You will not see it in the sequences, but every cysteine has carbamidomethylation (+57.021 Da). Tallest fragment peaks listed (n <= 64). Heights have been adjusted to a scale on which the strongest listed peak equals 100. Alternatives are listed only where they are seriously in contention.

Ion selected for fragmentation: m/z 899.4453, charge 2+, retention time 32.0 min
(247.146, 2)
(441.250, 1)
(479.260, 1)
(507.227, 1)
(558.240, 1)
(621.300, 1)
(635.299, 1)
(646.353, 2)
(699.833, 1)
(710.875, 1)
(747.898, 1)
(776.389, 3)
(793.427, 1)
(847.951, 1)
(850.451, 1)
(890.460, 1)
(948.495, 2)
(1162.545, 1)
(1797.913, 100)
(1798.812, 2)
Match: FVMESGAKGCEVIVSGK
Estimated confidence: uncertain
Precursor neutral mass: 1796.876 Da
Peak identities:
- y_15^2, 776.389
- y_9, 948.495
- b_2, 247.146
- b_4, 507.227
- p-H2O^2, 890.460

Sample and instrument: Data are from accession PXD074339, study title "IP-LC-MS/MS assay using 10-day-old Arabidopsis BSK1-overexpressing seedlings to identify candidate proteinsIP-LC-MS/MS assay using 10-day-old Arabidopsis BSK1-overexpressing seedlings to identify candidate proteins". Sample origin: Arabidopsis thaliana. The sample: material: seedlings; time: 10 days; extract: anti-GFP immunoprecipitation. Enzyme used for proteolysis: trypsin. Instrument: timsTOF Pro, CID.